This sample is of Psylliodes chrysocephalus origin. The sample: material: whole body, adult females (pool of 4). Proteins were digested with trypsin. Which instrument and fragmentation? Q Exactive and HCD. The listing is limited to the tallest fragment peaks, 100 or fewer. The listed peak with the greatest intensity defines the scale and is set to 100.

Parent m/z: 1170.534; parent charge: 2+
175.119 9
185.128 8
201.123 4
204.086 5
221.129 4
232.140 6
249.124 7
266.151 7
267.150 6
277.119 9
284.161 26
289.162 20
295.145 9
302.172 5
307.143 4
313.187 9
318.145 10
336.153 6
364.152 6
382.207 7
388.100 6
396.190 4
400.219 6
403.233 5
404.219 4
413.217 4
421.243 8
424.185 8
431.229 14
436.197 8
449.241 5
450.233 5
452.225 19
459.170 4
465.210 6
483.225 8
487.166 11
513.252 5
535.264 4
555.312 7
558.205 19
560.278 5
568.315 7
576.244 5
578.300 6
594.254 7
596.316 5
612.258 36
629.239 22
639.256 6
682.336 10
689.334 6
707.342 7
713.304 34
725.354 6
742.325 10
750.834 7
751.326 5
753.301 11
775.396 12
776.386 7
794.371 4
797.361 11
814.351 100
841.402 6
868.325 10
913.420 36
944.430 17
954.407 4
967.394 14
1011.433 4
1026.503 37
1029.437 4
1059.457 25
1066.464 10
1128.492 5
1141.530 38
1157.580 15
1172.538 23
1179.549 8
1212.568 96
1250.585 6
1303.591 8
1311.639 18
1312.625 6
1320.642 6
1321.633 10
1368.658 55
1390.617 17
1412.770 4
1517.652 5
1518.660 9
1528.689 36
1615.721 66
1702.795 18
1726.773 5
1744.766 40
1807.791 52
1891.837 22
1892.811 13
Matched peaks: {"175.119": "y1", "232.140": "y2", "289.162": "y3", "452.225": "y4", "612.258": "y5", "713.304": "y6", "814.351": "y7", "913.420": "y8", "1026.503": "y9", "1141.530": "y10", "1212.568": "y11", "1311.639": "y12", "1368.658": "y13", "1528.689": "y14", "1615.721": "y15", "1744.766": "y16", "1891.837": "y17", "201.123": "b2", "302.172": "b3", "449.241": "b4", "725.354": "b6", "1029.437": "b9", "284.161": "b3-H2O", "431.229": "b4-H2O", "578.300": "b5-H2O", "707.342": "b6-H2O", "794.371": "b7-H2O", "954.407": "b8-H2O", "1011.433": "b9-H2O", "421.243": "a4", "221.129": "internal TF-CO", "249.124": "internal TF", "267.150": "internal FF-CO", "277.119": "internal FE", "295.145": "internal FF", "318.145": "internal STF-H2O", "336.153": "internal STF", "364.152": "internal FES", "396.190": "internal TFF", "424.185": "internal FFE", "483.225": "internal STFF"}
Peptide: LSTFFESC[Carbamidomethyl]GVADLVTTC[Carbamidomethyl]YGGR
Assignment confidence: very strong, 99%
Runners-up: nothing close
PTMs: carbamidomethylation on C8 and carbamidomethylation on C17
Molecular formula: C101H154N26O34S2
Calculated monoisotopic mass: 2339.0562 Da
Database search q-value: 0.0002
From protein: Glycerol-3-phosphate dehydrogenase [NAD(+)] (PSYICH_LOCUS12069, A0A9P0GG49)
Protein positions: 319-339
Protein's organism: Psylliodes chrysocephalus